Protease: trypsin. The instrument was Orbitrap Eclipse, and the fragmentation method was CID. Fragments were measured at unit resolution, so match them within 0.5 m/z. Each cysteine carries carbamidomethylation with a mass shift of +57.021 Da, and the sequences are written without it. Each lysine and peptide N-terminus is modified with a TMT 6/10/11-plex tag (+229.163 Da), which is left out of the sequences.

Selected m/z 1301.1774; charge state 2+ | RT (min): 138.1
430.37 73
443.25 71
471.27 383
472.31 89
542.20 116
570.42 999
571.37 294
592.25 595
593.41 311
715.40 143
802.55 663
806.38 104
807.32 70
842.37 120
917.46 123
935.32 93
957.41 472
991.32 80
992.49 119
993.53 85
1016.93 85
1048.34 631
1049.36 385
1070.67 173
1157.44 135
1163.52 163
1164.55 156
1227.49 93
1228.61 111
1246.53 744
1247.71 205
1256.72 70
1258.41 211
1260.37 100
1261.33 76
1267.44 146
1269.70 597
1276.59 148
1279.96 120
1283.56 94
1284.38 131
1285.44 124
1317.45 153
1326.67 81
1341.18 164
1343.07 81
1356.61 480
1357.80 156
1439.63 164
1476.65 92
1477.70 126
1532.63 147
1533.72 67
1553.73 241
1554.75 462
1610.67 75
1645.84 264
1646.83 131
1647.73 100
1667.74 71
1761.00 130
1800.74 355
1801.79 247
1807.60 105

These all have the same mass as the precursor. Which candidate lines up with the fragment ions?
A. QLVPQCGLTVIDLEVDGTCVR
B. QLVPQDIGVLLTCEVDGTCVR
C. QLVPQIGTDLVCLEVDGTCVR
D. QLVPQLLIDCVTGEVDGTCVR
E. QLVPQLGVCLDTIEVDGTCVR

A fits best. Matched b and y ions: 12 for A, 6 for B, 8 for C, 7 for D and 8 for E.

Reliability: confident, 99%
Peaks accounted for:
  443.25 a2
  471.27 b2
  472.31 b2 M+1
  542.20 a3
  570.42 b3
  571.37 b3 M+1
  592.25 y5
  593.41 y5 M+1
  806.38 y7
  807.32 y7 M+1
  917.46 y8-H2O
  935.32 y8
  1016.93 y18++
  1048.34 y9
  1049.36 y9 M+1
  1163.52 y10
  1276.59 y11
  1476.65 y13
  1553.73 b12
  1646.83 y15
  1647.73 y15 M+1